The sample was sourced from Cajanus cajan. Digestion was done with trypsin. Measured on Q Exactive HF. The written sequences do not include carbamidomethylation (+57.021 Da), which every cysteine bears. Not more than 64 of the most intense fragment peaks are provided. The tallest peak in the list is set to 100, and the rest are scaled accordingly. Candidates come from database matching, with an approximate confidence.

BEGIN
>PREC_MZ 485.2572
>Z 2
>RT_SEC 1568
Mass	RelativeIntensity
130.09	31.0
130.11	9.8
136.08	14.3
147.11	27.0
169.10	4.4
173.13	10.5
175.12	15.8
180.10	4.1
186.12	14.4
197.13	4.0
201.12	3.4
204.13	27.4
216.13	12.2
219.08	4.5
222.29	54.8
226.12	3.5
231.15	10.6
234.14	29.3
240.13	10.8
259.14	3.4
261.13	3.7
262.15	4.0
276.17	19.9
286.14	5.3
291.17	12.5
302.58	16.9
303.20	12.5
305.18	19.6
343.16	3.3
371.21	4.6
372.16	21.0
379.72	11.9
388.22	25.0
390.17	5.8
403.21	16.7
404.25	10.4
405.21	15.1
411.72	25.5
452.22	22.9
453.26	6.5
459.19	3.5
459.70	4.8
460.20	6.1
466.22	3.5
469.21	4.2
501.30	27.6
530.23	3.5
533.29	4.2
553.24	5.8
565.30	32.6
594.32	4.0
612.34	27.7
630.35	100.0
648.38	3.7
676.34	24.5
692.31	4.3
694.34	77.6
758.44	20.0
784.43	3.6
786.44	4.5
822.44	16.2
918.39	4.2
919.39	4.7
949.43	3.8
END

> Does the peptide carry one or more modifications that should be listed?
Yes (oxidation on M5).

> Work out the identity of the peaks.
147.11: y1; 234.14: y2; 305.18: y3; 452.22: y4; 565.30: y5; 694.34: y6; 822.44: y7; 411.72: y7^2; 276.17: b2; 405.21: b3; 130.09: y1-17; 216.13: y2-18; 388.22: y4-64; 501.30: y5-64; 630.35: y6-64; 676.34: y6-18; 758.44: y7-64; 379.72: y7-64^2; 403.21: y7-17^2; 259.14: b2-17; 453.26: parent-64^2; 372.16: int(ELM(ox)-18); 390.17: int(ELM(ox))

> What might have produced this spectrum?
{"FKELM(ox)ASK": "99%"}